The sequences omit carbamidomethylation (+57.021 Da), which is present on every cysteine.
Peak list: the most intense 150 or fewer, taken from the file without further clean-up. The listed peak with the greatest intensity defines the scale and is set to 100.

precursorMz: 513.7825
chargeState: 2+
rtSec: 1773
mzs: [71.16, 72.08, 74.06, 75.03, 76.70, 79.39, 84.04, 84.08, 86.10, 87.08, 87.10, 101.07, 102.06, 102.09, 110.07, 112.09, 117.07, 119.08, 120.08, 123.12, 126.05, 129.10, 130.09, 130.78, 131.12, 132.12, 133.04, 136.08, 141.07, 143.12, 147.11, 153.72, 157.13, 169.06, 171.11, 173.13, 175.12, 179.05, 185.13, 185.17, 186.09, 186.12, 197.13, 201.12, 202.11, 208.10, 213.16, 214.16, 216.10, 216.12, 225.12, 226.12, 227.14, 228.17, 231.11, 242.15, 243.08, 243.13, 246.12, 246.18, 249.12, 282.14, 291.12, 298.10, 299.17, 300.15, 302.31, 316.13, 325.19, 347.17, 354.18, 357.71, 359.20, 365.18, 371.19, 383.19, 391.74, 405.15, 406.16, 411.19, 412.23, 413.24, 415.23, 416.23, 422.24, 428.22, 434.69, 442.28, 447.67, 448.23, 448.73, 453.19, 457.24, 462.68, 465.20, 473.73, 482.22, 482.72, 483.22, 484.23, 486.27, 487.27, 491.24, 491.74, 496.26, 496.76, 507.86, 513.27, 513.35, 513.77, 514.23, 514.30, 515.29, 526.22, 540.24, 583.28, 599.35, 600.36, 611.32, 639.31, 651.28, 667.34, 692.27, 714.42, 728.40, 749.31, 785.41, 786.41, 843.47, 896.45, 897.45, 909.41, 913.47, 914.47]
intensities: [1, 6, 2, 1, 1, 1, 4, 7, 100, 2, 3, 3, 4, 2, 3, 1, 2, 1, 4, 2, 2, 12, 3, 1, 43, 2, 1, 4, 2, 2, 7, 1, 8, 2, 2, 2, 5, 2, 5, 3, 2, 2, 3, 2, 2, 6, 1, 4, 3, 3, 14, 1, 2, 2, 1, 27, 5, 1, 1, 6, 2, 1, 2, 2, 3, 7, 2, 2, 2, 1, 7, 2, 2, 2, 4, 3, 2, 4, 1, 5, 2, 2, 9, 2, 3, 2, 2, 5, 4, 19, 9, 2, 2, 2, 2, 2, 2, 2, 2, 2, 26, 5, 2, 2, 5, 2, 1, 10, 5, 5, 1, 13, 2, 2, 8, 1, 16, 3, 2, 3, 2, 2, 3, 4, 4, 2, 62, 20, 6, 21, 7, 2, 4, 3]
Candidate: LQGEISH(ox)VK (0.75) / other (0.25)
Neutral mass: 1025.550 Da
Annotated peaks:
72.08 → Imm-V
84.04 → Imm-E-H2O
84.08 → Imm-K-NH3
86.10 → Imm-L/I
87.10 → Imm-L/I M+1
101.07 → Imm-Q
102.06 → Imm-E
110.07 → Imm-H
129.10 → y1-H2O
130.09 → y1-NH3
147.11 → y1
173.13 → internal-IS-CO
186.09 → internal-QG
201.12 → internal-IS
214.16 → a2
225.12 → b2-NH3
226.12 → b2-NH3 M+1
228.17 → y2-H2O
242.15 → b2
243.13 → internal-EI
246.18 → y2
282.14 → b3-NH3
299.17 → b3
354.18 → internal-ISH(ox)
411.19 → b4-NH3
428.22 → b4
448.23 → y8-H2O²⁺
448.73 → y8-H2O²⁺ M+1
457.24 → y8²⁺
483.22 → internal-EISH(ox)
486.27 → y4
487.27 → y4 M+1
599.35 → y5
600.36 → y5 M+1
728.40 → y6
785.41 → y7
786.41 → y7 M+1
896.45 → y8-NH3
897.45 → y8-NH3 M+1
913.47 → y8
914.47 → y8 M+1

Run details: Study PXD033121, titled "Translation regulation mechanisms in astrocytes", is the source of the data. Sample origin: Mus musculus. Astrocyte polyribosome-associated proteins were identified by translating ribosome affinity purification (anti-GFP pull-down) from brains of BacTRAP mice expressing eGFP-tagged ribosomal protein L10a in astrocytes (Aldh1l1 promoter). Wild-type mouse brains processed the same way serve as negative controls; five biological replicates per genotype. Digested with trypsin. Acquisition details: instrument Q Exactive HF, fragmentation HCD.